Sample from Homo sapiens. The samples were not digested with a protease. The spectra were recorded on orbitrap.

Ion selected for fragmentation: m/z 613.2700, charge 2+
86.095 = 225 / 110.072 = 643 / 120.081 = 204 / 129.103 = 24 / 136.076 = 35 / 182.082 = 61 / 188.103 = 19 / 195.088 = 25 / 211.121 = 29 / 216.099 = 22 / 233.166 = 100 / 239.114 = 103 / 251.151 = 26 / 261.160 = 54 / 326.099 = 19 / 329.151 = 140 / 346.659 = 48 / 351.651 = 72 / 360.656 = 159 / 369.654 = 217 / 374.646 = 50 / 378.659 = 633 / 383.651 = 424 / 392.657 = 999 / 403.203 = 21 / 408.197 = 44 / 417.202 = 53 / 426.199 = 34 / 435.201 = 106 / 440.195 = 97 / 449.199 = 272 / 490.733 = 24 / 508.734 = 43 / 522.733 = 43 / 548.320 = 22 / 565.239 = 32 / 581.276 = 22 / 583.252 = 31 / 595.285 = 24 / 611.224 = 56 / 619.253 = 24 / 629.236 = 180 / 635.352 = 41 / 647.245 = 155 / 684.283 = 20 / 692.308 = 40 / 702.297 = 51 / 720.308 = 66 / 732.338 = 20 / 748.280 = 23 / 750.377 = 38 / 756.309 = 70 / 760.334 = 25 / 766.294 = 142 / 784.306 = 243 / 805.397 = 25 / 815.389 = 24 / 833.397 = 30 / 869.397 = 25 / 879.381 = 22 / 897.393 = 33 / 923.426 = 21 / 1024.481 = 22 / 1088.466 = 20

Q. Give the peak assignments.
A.
b7^2 392.657
immonium H 110.072
b7-H2O^2 383.651
b8^2 449.199
b7 784.306
immonium L/I 86.095
immonium F 120.081
b6-H2O 629.236
b6 647.245
b7-H2O 766.294
y2 329.151
b2 239.114
int. LF-CO 233.166
b8-H2O^2 440.195
a7 756.309
b7-CH4SO 720.308
y1 182.082
int. LF 261.160
b9^2 522.733
immonium Y 136.076
b8 897.393
b6-CH4SO 583.252
b8-CH4SO 833.397
a2 211.121
int. HL 251.151
a8 869.397
a6 619.253
b8-H2O 879.381
p-CH4SO^2 581.276
y9-CH4SO 1024.481
y8-CH4SO 923.426
y9 1088.466

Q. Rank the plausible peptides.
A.
* HTM[Oxidation]SSSHLFY, 0.99

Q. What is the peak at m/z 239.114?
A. m/z: 239.114 | Ion: b2 | Description: the first 2 residues (HT), charge 1+